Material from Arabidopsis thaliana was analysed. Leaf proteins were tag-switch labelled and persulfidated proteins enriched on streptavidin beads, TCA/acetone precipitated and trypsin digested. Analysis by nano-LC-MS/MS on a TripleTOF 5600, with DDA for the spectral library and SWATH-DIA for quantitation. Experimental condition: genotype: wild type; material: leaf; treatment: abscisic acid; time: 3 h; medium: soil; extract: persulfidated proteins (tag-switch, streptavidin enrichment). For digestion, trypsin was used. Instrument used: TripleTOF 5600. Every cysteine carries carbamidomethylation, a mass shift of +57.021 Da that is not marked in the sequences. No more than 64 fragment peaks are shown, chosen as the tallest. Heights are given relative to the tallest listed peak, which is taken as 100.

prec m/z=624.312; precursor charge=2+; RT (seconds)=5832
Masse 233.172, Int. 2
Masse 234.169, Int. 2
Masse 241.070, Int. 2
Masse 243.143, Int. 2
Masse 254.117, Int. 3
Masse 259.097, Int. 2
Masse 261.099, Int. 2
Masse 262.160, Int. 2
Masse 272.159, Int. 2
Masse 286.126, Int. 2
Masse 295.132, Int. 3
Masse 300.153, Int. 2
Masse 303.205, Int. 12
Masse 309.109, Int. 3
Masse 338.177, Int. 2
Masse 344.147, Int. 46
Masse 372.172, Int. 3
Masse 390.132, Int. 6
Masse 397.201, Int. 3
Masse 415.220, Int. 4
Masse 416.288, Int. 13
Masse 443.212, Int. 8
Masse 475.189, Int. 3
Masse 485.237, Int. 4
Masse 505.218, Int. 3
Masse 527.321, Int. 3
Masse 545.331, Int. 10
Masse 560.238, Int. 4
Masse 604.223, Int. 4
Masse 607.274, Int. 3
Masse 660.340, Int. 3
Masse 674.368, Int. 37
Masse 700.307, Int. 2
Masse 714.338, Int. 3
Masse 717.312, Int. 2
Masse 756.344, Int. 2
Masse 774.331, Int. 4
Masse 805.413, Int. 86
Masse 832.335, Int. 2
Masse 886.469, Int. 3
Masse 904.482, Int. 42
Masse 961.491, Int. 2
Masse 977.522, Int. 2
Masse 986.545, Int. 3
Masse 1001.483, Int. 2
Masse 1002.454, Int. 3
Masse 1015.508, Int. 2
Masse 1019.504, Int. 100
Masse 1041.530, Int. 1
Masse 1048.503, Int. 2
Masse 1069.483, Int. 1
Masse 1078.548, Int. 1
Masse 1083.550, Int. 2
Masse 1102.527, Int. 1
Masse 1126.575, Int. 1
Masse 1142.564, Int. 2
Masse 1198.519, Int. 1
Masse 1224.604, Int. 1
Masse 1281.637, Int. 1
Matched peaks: [(303.21, "y3"), (416.29, "y4"), (545.33, "y5"), (674.37, "y6"), (805.41, "y7"), (904.48, "y8"), (1019.50, "y9"), (344.15, "b3"), (443.21, "b4"), (832.34, "b7"), (1002.45, "b9"), (527.32, "y5-H2O"), (886.47, "y8-H2O"), (1001.48, "y9-H2O"), (415.22, "a4"), (300.15, "int ELG"), (390.13, "int MEE"), (475.19, "int DVME")]
Possible identities:
#1 DLDVMEELGVK - 0.99
Modified residues: none
Share of listed intensity explained: 81%
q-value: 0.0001
Measured neutral mass: 1246.609 Da
Residues the ladder does not order: D1-L2, V10-K11